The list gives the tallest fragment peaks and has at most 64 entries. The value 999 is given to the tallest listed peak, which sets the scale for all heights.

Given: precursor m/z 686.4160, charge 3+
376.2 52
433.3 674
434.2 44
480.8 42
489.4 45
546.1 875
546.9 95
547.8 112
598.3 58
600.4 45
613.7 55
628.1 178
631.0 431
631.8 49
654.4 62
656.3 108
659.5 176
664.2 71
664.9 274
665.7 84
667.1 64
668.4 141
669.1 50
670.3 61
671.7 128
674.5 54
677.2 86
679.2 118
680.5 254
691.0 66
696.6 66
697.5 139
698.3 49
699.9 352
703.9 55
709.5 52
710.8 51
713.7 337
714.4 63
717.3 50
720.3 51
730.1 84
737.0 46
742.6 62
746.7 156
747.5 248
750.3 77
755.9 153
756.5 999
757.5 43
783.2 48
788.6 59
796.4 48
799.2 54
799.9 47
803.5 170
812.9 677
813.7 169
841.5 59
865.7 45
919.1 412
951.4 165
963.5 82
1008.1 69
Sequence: [TMT6plex]-RLVVPATQC[Carbamidomethyl]GSLIGK[TMT6plex]
Confidence: secure, 99%
Theoretical neutral mass: 2056.2233 Da
Matched intensity: 52%
Bonds covered: 11 of 14
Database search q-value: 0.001
Protein: Poly(rC)-binding protein 1 (PCBP1, Q15365)
Location: 101-115
Organism: Homo sapiens
Order taken from the database: R1-V3, P5-A6
Explained peaks:
376.2 y1
433.3 y2
659.5 y4
803.5 y6
963.5 y7
546.1 y8 2+
598.3 b3
697.5 b4
865.7 b6
547.8 b8 2+
628.1 b9 2+
656.3 b10 2+
699.9 b11 2+
756.5 b12 2+
812.9 b13 2+
841.5 b14 2+
747.5 b12-H2O 2+
434.2 y2 isotope
698.3 b4 isotope

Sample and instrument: Organism of origin: Homo sapiens. The protease used was trypsin. Measured on Orbitrap Fusion (CID). Expect fragment mass errors of up to 0.5 m/z.